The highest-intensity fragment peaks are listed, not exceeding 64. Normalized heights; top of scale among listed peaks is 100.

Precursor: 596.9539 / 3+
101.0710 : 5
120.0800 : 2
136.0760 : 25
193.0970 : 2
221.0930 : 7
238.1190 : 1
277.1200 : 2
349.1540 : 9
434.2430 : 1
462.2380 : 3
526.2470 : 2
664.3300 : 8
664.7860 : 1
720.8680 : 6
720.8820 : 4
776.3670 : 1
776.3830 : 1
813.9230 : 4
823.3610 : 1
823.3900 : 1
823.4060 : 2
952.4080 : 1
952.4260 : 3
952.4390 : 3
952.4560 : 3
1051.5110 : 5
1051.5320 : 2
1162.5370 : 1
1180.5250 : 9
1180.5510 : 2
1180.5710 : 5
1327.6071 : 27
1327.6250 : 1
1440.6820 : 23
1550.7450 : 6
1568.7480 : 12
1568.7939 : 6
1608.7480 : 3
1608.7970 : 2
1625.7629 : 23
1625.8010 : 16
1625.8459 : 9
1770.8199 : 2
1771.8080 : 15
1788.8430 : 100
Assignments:
101.07	imm. Q
120.08	imm. F
136.08	imm. Y
193.10	a2
221.09	b2
349.15	b3
434.24	a4
462.24	b4
526.25	y8++
720.87	y11++
776.37	y12-NH3++
823.39	y6
952.44	y7
1051.51	y8
1162.54	y9-H2O
1180.55	y9
1327.63	y10
1440.68	y11
1550.75	y12-H2O
1568.75	y12
1608.75	y13-NH3
1625.76	y13
1788.84	p
Plausible peptides: {"YGQLFEVEEDEFKR": 0.99}
Mods: none; Molecular formula: C81H117N19O27; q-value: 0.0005; Protein's organism: Gossypium hirsutum; Precursor neutral mass: 1787.840 Da

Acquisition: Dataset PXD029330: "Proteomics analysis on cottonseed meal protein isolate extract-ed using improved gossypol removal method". The sample was taken from Gossypium hirsutum. Alkaline protein extraction and acid precipitation, then 0.34 M phosphoric acid in 95% ethanol gossypol removal. Filter-based trypsin digestion. Nano-LC C18, 75 min gradient, TripleTOF 6600 data-dependent acquisition, top 30 precursors. Recorded for this sample: material: cottonseed meal protein isolate; treatment: gossypol removal (phosphoric acid in ethanol). Protein digestion was performed with trypsin. The measurements were made on TripleTOF 6600.